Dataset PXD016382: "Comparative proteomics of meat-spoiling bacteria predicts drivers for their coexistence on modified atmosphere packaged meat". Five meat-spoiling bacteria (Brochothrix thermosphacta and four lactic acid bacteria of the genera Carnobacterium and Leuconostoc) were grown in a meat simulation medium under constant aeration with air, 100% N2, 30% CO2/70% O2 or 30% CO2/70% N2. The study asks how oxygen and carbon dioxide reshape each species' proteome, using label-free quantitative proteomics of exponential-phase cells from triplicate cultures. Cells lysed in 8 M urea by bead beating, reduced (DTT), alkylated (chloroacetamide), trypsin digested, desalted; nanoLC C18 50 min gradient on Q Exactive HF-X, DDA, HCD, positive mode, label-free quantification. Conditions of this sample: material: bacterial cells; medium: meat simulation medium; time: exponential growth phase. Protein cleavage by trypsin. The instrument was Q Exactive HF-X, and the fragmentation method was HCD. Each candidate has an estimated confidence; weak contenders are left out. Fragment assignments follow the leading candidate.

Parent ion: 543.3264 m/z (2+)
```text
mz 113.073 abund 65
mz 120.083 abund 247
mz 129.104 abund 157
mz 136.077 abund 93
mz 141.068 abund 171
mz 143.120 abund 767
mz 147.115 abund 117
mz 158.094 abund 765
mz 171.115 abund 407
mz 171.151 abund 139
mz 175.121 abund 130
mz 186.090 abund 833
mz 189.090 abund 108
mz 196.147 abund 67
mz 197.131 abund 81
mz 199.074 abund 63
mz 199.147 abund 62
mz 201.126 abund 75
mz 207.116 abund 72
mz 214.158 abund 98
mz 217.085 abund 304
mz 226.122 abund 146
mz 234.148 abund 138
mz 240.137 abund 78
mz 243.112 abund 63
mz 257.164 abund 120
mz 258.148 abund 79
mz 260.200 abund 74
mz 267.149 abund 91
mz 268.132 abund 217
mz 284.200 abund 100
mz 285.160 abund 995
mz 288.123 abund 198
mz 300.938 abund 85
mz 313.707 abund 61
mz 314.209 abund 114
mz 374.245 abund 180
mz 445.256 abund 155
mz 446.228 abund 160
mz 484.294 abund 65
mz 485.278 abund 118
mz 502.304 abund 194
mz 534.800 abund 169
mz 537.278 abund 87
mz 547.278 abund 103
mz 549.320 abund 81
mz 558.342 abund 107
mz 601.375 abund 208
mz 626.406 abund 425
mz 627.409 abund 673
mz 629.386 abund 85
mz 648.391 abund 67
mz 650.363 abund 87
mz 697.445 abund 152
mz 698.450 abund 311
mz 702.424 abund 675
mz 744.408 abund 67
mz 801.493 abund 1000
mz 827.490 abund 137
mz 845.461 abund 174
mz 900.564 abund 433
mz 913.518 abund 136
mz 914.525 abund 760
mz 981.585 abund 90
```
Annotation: 129.104 is y1-H2O; 147.115 is y1; 158.094 is a2; 171.151 is int(VV-CO); 186.090 is b2; 199.147 is int(VV); 201.126 is int(VT); 243.112 is int(QN); 257.164 is a3; 260.200 is y2; 267.149 is b3-H2O; 268.132 is b3-NH3; 285.160 is b3; 374.245 is y3; 484.294 is y4-H2O; 485.278 is b5; 502.304 is y4; 601.375 is y5; 702.424 is y6; 801.493 is y7; 900.564 is y8
First choice: NAVVTVQNLK - secure, 99%
Formula: C47H84N14O15 | Calculated mass: 1084.6241 Da | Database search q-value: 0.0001 | Neutral mass: 1084.638 Da
Further peaks fit a co-eluting peptide: AVSEAPILQR (2+, m/z 542.32): 171.115 is b2; 175.121 is y1; 258.148 is b3; 626.406 is y5; 697.445 is y6; 913.518 is y8